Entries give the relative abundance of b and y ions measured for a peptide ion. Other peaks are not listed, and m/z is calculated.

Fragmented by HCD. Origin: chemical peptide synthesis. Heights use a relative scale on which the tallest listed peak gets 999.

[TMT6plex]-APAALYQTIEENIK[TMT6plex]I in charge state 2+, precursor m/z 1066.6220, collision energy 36
301.2073: I = 999 = b1
398.2601: I = 50 = b2
469.2972: I = 250 = b3
489.3598: I = 500 = y2
540.3343: I = 460 = b4
602.4438: I = 180 = y3
653.4184: I = 420 = b5
716.4868: I = 160 = y4
816.4817: I = 210 = b6
845.5294: I = 150 = y5
916.5220: I = 50 = y14²⁺
944.5403: I = 140 = b7
974.5720: I = 210 = y6
1001.0747: I = 70 = b14²⁺
1045.5880: I = 100 = b8
1087.6560: I = 90 = y7
1158.6720: I = 60 = b9
1188.7037: I = 130 = y8
1287.7146: I = 40 = b10
1316.7623: I = 90 = y9
1416.7572: I = 40 = b11
1479.8257: I = 40 = y10

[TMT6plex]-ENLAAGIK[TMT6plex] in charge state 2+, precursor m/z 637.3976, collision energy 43
359.2128: I = 829 = b1
376.2757: I = 999 = y1
473.2557: I = 959 = b2
489.3598: I = 180 = y2
546.3813: I = 470 = y3
586.3398: I = 559 = b3
617.4184: I = 400 = y4
657.3769: I = 559 = b4
688.4555: I = 280 = y5
728.4140: I = 280 = b5
785.4355: I = 330 = b6
801.5396: I = 70 = y6
898.5195: I = 90 = b7
915.5825: I = 80 = y7

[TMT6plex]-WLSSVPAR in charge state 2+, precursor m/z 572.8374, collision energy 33
175.1190: I = 999 = y1
246.1561: I = 20 = y2
343.2088: I = 250 = y3
416.2495: I = 440 = b1
442.2773: I = 60 = y4
529.3336: I = 250 = b2
616.3413: I = 330 = y6
703.3976: I = 320 = b4
729.4254: I = 320 = y7
802.4661: I = 360 = b5
899.5188: I = 10 = b6
970.5559: I = 120 = b7

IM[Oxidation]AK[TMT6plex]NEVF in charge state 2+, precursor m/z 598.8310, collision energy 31
166.0863: I = 200 = y1
261.1267: I = 250 = b2
265.1547: I = 110 = y2
332.1638: I = 90 = b3
345.2145: I = 180 = b4²⁺
402.2360: I = 150 = b5²⁺
466.7573: I = 729 = b6²⁺
516.2915: I = 230 = b7²⁺
689.4218: I = 280 = b4
803.4647: I = 60 = b5
865.4981: I = 240 = y5
932.5073: I = 130 = b6
936.5352: I = 999 = y6
1031.5757: I = 70 = b7
1083.5706: I = 100 = y7

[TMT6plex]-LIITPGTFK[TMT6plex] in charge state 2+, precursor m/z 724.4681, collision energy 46
343.2543: I = 999 = b1
376.2757: I = 240 = y1
456.3383: I = 669 = b2
523.3442: I = 130 = y2
569.4224: I = 210 = b3
624.3918: I = 70 = y3
670.4701: I = 60 = b4
681.4133: I = 80 = y4
778.4661: I = 320 = y5
879.5137: I = 50 = y6
992.5978: I = 10 = y7

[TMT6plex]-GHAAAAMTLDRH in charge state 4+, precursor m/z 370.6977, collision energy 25
156.0768: I = 200 = y1
156.5926: I = 40 = y2²⁺
212.6289: I = 240 = b2²⁺
248.1475: I = 250 = b3²⁺
270.6481: I = 70 = y4²⁺
283.6660: I = 430 = b4²⁺
287.1917: I = 60 = b1
312.1779: I = 140 = y2
319.1846: I = 969 = b5²⁺
321.1719: I = 70 = y5²⁺
354.7032: I = 999 = b6²⁺
386.6922: I = 40 = y6²⁺
420.2234: I = 60 = b7²⁺
422.2107: I = 30 = y7²⁺
424.2506: I = 370 = b2
427.2048: I = 480 = y3
442.2379: I = 30 = b11³⁺
457.7293: I = 60 = y8²⁺
470.7473: I = 40 = b8²⁺
493.2478: I = 50 = y9²⁺
495.2877: I = 50 = b3
528.7664: I = 10 = y10²⁺
540.2889: I = 290 = y4
566.3248: I = 40 = b4
597.2958: I = 30 = y11²⁺
637.3619: I = 50 = b5
641.3365: I = 260 = y5
708.3990: I = 90 = b6
772.3770: I = 50 = y6
839.4395: I = 10 = b7
843.4141: I = 30 = y7

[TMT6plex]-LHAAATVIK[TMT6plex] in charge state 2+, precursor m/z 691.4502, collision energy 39
311.6974: I = 30 = b4²⁺
343.2543: I = 999 = b1
347.2159: I = 20 = b5²⁺
376.2757: I = 779 = y1
397.7397: I = 20 = b6²⁺
480.3132: I = 689 = b2
489.3598: I = 519 = y2
520.3267: I = 130 = y8²⁺
551.3503: I = 470 = b3
588.4282: I = 230 = y3
622.3874: I = 390 = b4
689.4759: I = 320 = y4
693.4245: I = 270 = b5
760.5130: I = 320 = y5
794.4722: I = 170 = b6
831.5501: I = 440 = y6
893.5406: I = 140 = b7
902.5872: I = 370 = y7
1006.6247: I = 100 = b8
1039.6461: I = 230 = y8

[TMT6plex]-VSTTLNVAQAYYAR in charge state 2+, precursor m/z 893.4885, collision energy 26
175.1190: I = 432 = y1
246.1561: I = 67 = y2
329.2386: I = 999 = b1
409.2194: I = 122 = y3
416.2707: I = 310 = b2
517.3184: I = 216 = b3
618.3660: I = 270 = b4
643.3198: I = 122 = y5
731.4501: I = 270 = b5
771.3784: I = 95 = y6
842.4155: I = 297 = y7
845.4930: I = 338 = b6
941.4839: I = 162 = y8
944.5614: I = 324 = b7
1015.5985: I = 189 = b8
1055.5269: I = 283 = y9
1143.6571: I = 162 = b9
1168.6110: I = 230 = y10
1214.6942: I = 162 = b10
1269.6586: I = 216 = y11
1370.7063: I = 189 = y12
1377.7576: I = 122 = b11
1457.7383: I = 864 = y13
1540.8209: I = 81 = b12